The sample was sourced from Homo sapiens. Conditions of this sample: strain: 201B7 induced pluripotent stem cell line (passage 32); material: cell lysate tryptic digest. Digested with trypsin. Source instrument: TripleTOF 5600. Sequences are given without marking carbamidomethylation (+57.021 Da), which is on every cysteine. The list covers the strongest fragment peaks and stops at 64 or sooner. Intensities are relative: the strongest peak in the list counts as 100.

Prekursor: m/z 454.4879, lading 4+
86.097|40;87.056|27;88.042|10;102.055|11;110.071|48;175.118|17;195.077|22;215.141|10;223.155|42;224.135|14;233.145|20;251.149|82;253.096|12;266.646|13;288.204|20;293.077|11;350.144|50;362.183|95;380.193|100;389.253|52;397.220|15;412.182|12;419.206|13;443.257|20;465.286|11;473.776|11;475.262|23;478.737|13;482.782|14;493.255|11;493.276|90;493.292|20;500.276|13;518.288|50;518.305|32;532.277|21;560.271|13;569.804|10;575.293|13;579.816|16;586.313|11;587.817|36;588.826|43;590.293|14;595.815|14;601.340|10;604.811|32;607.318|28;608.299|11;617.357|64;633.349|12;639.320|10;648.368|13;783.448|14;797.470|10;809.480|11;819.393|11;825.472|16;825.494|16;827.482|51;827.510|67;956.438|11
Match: HLEINPDHPIMETLR
Probability correct: 90%
Elemental formula: C79H127N23O24S | Calculated mass: 1813.9145 Da | Mass error: +4.4 ppm | Intensity explained: 54% | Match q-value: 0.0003 | Protein match: Putative heat shock protein HSP 90-beta-3 (HSP90AB3P, Q58FF7) | Species: Homo sapiens | Neutral mass: 1813.922 Da | Residues the ladder does not order: H1-L2, P6-D7, P9-M11
Annotated peaks: {"175.118": "y1 +R", "288.204": "y2 +L", "389.253": "y3 +T", "518.288": "y4 +E", "604.811": "y10++", "251.149": "b2 +HL", "380.193": "b3 +E", "493.276": "b4 +I", "607.318": "b5 +N", "819.393": "b7 +PD", "478.737": "b8++ +H", "500.276": "y4-H2O", "362.183": "b3-H2O", "475.262": "b4-H2O", "590.293": "b5-NH3", "575.293": "b10-NH3++", "223.155": "a2", "215.141": "int TL", "350.144": "int PDH", "86.097": "imm L/I", "87.056": "imm N", "102.055": "imm E", "110.071": "imm H"}